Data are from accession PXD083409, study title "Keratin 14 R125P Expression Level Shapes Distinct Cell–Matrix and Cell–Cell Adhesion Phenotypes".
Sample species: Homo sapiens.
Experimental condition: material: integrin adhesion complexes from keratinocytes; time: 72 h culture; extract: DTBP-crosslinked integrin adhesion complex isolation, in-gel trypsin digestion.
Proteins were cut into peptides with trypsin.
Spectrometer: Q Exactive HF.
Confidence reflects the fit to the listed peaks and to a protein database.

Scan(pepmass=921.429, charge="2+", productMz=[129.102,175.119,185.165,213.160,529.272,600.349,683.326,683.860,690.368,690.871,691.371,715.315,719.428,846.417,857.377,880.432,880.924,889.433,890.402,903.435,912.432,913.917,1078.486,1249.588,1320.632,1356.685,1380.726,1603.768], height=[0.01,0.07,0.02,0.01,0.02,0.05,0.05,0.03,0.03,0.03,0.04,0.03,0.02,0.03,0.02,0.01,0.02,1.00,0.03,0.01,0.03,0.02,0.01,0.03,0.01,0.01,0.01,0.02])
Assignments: {"175.119": "y1", "715.315": "y11++", "213.160": "b2", "1249.588": "b10", "1320.632": "b11", "529.272": "y5-CH4SO", "1078.486": "y9-CH4SO", "185.165": "a2", "889.433": "precursor-CH4SO++", "912.432": "precursor-H2O++"}
Suggested sequence: VLAEMREQYEAM(ox)AER - 0.90
Modifications: oxidation on M12; Intensity explained: 73%; Neutral mass: 1840.843 Da; Order not shown by the fragments: V1-L2, A3-E4, M5-E10, M12-E14